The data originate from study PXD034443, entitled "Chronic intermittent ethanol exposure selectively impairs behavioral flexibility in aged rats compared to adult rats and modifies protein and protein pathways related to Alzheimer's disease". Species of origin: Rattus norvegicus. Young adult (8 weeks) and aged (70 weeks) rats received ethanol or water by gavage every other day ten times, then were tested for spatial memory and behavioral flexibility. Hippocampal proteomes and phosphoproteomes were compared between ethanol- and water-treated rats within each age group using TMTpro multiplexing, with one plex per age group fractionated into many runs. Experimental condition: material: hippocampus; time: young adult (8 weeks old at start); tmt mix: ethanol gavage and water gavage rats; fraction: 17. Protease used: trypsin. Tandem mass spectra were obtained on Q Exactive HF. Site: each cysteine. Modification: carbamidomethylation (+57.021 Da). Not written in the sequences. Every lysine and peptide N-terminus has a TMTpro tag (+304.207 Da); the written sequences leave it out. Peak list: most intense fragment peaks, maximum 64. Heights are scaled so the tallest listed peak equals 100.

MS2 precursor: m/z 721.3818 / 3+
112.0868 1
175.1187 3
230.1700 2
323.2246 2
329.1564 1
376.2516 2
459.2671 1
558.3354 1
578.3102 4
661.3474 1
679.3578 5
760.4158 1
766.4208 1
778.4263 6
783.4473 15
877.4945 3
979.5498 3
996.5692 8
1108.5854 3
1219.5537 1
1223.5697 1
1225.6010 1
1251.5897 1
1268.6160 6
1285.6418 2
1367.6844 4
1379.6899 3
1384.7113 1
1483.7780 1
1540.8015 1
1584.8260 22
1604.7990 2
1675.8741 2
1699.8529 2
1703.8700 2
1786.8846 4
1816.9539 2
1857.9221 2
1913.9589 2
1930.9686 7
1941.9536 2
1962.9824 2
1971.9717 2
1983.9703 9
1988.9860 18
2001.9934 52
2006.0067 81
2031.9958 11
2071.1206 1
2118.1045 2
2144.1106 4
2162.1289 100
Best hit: ASDTVVCEGRPQVLNGR
Posterior probability: 0.99
Precursor error: +0.1 ppm
Matched intensity: 51%
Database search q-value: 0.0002
Protein: Membrane-associated phosphatidylinositol transfer protein 1 (Pitpnm1, Q5U2N3)
Location: 920-936
Species: Rattus norvegicus
Order taken from the database: C7-E8, G9-R10, P11-Q12, N15-G16
Peaks accounted for:
112.0868 1 Imm-R-NH3
175.1187 3 y1
230.1700 2 ?
323.2246 2 ?
329.1564 1 y3-NH3
376.2516 2 b1
459.2671 1 y4
558.3354 1 y5
578.3102 4 b3
661.3474 1 b4-H2O
679.3578 5 b4
760.4158 1 b5-H2O
766.4208 1 y7-NH3
778.4263 6 b5
783.4473 15 y7
877.4945 3 b6
979.5498 3 y9-NH3
996.5692 8 y9
1108.5854 3 y10-NH3
1219.5537 1 ?
1223.5697 1 ?
1225.6010 1 ?
1251.5897 1 ?
1268.6160 6 y11-NH3
1285.6418 2 y11
1367.6844 4 y12-NH3
1379.6899 3 b10
1384.7113 1 y12
1483.7780 1 y13
1540.8015 1 ?
1584.8260 22 y14
1604.7990 2 b12
1675.8741 2 a13
1699.8529 2 y15
1703.8700 2 b13
1786.8846 4 y16
1816.9539 2 b14
1857.9221 2 ?
1913.9589 2 b15-NH3
1930.9686 7 ?
1941.9536 2 ?
1962.9824 2 ?
1971.9717 2 ?
1983.9703 9 ?
1988.9860 18 ?
2001.9934 52 ?
2006.0067 81 ?
2031.9958 11 ?
2071.1206 1 ?
2118.1045 2 ?
2144.1106 4 ?
2162.1289 100 parent